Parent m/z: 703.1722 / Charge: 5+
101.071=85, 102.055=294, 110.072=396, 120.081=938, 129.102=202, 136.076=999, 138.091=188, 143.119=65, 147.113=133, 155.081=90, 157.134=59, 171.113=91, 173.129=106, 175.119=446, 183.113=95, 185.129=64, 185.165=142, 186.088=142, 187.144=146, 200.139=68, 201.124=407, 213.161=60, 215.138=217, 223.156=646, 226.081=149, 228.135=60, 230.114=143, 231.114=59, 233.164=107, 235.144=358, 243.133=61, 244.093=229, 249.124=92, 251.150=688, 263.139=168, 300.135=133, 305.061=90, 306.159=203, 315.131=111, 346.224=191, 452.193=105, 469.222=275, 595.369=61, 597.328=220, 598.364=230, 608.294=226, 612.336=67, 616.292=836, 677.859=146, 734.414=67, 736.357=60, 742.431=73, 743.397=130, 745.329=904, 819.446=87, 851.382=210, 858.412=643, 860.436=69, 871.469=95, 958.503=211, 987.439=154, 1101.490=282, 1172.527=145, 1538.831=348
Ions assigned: 175.119 (y1 +R), 595.369 (y5), 742.431 (y6 +F), 871.469 (y7 +E), 958.503 (y8 +S), 263.139 (b2 +VY), 235.144 (a2), 101.071 (Imm-Q), 102.055 (Imm-E), 110.072 (Imm-H), 120.081 (Imm-F), 136.076 (Imm-Y)
Peptide call: VYFSEVSPRPHDTGLVTLVTQNLSEFALHVR, probability 60%; else something else, probability 40%
Neutral mass: 3510.825 Da

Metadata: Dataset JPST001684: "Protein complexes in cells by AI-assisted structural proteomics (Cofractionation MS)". The sample under study is from Bacillus subtilis subsp. subtilis str. 168. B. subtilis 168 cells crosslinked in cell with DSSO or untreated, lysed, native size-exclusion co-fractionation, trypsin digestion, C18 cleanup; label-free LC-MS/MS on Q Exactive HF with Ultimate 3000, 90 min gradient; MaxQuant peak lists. Sample details: strain: 168. Digestion was done with trypsin.